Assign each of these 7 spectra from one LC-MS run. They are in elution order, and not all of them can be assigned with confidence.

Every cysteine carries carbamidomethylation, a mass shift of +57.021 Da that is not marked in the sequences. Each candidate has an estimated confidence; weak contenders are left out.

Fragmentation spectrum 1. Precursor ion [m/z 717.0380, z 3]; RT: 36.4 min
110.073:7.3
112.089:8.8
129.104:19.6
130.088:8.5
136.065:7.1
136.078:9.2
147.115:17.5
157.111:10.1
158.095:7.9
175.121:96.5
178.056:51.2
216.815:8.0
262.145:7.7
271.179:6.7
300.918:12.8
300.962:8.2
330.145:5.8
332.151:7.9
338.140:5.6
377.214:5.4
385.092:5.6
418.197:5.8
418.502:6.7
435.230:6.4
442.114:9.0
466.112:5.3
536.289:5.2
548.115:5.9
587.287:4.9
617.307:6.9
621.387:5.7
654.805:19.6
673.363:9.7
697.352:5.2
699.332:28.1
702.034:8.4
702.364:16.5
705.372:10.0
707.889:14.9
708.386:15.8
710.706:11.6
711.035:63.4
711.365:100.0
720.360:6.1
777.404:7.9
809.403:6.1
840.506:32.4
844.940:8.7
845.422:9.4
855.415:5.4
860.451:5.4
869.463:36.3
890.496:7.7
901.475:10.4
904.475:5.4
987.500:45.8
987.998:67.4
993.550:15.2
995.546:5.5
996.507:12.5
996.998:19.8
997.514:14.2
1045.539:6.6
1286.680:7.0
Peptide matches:
1. RSNAGTCYNQRPIVALGDR picked at isotope +1 | high
Explained intensity: 52%
Annotated peaks:
112.09	imm(R-NH3)
136.08	imm(Y)
157.11	y1-H2O
158.10	y1-NH3
175.12	y1
330.15	y3-NH3
587.29	b6
654.81	b11(2+)
710.71	parent-H2O(3+)
711.04	parent-NH3(3+)
711.37	parent-NH3(3+) isotope
809.40	b14(2+)
840.51	y8
844.94	b15(2+)
860.45	y15(2+)
901.48	b16(2+)
987.50	b18(2+)
988.00	y18-NH3(2+)
996.51	y18(2+)

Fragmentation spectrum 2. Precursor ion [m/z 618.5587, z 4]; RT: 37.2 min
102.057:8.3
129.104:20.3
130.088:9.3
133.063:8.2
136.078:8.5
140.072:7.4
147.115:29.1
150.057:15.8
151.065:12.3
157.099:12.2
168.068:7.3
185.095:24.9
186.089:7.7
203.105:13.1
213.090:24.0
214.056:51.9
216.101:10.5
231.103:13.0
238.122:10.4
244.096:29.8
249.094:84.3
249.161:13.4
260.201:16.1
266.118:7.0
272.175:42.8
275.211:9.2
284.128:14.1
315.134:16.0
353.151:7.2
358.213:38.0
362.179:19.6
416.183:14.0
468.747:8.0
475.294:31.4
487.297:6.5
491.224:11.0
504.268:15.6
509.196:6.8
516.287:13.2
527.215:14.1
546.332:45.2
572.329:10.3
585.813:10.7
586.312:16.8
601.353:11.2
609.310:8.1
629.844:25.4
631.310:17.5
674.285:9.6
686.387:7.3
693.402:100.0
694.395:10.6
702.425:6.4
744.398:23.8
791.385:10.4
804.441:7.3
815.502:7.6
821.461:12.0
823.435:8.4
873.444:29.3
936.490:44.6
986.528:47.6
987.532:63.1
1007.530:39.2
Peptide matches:
1. EMEHLTNEDIDGDGVISKPDKK picked at isotope +1 | high
Explained intensity: 11%
Annotated peaks:
102.06	a1
129.10	y1-H2O
130.09	y1-NH3
147.12	y1
275.21	y2
487.30	y4
572.33	y11(2+)
629.84	y12(2+)
686.39	y13(2+)
702.43	y6
815.50	y7

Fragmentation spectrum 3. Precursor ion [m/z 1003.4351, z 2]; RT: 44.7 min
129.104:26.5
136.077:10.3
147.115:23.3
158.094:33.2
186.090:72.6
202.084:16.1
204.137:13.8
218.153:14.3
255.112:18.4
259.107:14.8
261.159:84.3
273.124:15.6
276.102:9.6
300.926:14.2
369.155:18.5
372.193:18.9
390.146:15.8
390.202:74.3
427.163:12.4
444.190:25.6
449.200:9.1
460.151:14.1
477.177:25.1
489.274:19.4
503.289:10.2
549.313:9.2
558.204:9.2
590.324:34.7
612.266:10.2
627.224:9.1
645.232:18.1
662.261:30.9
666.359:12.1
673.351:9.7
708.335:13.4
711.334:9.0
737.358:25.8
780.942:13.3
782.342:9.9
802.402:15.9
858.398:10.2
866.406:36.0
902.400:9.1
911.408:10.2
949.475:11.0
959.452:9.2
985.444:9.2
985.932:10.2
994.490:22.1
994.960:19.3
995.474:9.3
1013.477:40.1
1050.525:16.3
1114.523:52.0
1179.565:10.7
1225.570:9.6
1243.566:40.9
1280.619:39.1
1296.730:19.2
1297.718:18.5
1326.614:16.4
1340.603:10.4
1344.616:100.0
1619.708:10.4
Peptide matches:
1. NASNGW[Dioxidation]TETFEM[Oxidation]TVEGGK | high
Precursor error: +9.2 ppm
Explained intensity: 76%
Annotated peaks:
129.10	y1-H2O
147.12	y1
158.09	a2
186.09	b2
202.08	SN internal
204.14	y2
255.11	b3-H2O
259.11	SNG internal
261.16	y3
273.12	b3
276.10	GW[Dioxidation] internal
369.16	b4-H2O
372.19	y4-H2O
390.15	NGW[Dioxidation] internal
390.20	y4
427.16	b5-NH3
444.19	b5
477.18	SNGW[Dioxidation] internal
489.27	y5
590.32	y6
645.23	b6-NH3
662.26	b6
737.36	y7
802.40	y8-CH4SO
866.41	y8
949.48	y9-CH4SO
995.47	y9-H2O
1013.48	y9
1050.53	y10-CH4SO
1114.52	y10
1179.57	y11-CH4SO
1225.57	y11-H2O
1243.57	y11
1280.62	y12-CH4SO
1326.61	y12-H2O
1344.62	y12
1619.71	y14

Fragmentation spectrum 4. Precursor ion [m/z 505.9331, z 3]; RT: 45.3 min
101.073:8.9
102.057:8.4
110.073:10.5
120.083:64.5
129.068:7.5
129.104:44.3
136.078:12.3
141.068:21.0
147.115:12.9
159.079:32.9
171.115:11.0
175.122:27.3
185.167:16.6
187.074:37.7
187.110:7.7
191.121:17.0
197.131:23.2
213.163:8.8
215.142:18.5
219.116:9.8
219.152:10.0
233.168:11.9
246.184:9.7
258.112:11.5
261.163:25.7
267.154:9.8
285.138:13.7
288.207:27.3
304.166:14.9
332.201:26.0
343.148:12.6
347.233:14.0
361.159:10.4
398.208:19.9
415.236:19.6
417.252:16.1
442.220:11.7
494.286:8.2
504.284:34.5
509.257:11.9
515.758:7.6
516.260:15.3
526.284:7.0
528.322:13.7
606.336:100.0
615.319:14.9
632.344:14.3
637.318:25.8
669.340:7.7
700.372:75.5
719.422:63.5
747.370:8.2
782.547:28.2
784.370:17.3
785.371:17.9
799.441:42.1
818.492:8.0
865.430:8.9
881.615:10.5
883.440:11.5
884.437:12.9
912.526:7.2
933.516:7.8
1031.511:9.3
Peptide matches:
1. EIFHQLDQSLER picked at isotope +1 | very high
Explained intensity: 26%
Annotated peaks:
101.07	imm(Q)
102.06	a1
110.07	imm(H)
120.08	imm(F)
175.12	y1
215.14	a2
304.17	y2
417.25	y3
442.22	b7(2+)
504.28	y4
509.26	b4-H2O
526.28	IFHQ internal
615.32	y5-NH3
632.34	y5
637.32	b5-H2O
747.37	y6
865.43	b7-H2O
883.44	b7
884.44	b7 isotope

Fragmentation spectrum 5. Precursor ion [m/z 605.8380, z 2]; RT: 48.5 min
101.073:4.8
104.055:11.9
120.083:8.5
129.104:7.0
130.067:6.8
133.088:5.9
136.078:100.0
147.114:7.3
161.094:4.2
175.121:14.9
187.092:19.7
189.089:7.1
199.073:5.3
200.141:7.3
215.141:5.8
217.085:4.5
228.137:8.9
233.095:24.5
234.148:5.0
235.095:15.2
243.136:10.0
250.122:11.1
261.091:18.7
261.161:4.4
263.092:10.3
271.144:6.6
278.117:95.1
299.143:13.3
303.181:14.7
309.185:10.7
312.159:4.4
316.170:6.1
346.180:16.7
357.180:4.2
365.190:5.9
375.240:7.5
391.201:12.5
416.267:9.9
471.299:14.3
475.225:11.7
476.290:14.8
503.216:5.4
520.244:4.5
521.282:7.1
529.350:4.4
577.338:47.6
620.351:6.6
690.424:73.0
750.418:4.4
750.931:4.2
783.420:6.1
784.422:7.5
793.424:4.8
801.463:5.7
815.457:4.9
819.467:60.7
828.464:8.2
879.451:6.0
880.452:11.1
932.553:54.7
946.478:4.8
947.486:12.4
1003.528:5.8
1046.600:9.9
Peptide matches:
1. YNLELTTSIR picked at isotope +1 | very high
Explained intensity: 62%
Annotated peaks:
136.08	imm(Y)
161.09	TS-CO internal
175.12	y1
189.09	TS internal
200.14	NL-CO internal
215.14	LT internal
228.14	NL internal
243.14	LE internal
250.12	a2
261.09	b2-NH3
278.12	b2
357.18	NLE internal
375.24	y3
391.20	b3
476.29	y4
503.22	b4-NH3
520.24	b4
577.34	y5
690.42	y6
801.46	y7-H2O
819.47	y7
932.55	y8
1046.60	y9

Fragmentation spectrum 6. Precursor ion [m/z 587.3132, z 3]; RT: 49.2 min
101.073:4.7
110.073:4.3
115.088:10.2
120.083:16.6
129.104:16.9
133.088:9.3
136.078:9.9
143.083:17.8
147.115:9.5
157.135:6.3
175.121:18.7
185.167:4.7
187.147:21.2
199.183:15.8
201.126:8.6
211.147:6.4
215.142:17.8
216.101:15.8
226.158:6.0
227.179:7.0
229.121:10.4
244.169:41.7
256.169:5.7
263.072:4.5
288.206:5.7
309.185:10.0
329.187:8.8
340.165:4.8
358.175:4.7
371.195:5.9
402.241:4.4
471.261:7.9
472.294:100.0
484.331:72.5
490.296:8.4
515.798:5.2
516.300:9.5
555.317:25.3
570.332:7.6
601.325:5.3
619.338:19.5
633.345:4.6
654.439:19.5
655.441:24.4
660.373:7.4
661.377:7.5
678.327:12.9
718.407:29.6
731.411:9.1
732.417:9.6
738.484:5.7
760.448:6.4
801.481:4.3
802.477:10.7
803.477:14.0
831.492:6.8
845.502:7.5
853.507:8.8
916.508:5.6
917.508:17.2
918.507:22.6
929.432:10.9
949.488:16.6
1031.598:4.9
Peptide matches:
1. DNKIVEN[Deamidated]DIVETLEK | high
Precursor error: +16.5 ppm
Explained intensity: 15%
Annotated peaks:
129.10	y1-H2O
147.12	y1
340.17	b3-H2O
358.18	b3
471.26	b4
490.30	y4
570.33	b5
601.33	y5-H2O
619.34	y5
718.41	y6
831.49	y7
929.43	b8

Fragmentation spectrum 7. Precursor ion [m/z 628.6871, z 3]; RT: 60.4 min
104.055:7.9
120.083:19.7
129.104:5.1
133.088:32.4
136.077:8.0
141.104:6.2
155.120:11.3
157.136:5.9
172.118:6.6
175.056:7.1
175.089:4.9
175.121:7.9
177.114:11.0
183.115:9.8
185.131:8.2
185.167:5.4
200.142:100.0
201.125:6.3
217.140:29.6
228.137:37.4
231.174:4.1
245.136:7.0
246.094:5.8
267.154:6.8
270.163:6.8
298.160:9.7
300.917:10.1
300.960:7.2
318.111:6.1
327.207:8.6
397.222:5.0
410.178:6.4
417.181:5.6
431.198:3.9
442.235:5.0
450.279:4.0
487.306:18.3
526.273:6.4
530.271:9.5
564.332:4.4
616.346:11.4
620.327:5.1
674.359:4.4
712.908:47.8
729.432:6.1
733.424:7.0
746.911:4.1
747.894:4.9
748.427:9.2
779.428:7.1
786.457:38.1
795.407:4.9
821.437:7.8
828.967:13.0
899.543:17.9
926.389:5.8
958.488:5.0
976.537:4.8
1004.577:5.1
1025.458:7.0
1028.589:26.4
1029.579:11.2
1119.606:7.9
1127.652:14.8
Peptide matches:
1. NIVDW[Oxidation]LVELGIEPSKR | moderate
Annotated peaks:
175.12	y1
200.14	a2
228.14	b2
318.11	DW[Oxidation] internal
327.21	b3
417.18	VDW[Oxidation] internal
431.20	DW[Oxidation]L internal
442.24	b4
450.28	y8(2+)
487.31	y4
530.27	IVDW[Oxidation] internal
564.33	y10(2+)
616.35	y5
712.91	y12-H2O(2+)
729.43	y6
779.43	y13(2+)
786.46	y7
828.97	y14(2+)
899.54	y8
1028.59	y9
1127.65	y10

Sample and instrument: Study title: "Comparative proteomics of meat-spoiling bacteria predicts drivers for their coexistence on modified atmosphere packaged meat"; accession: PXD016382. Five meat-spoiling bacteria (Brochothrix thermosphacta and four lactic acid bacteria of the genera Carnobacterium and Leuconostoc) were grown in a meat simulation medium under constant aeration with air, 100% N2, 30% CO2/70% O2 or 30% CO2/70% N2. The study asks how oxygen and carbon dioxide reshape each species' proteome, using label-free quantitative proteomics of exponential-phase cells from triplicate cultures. The digesting enzyme was trypsin. Precursors were fragmented using HCD; instrument: Q Exactive HF-X.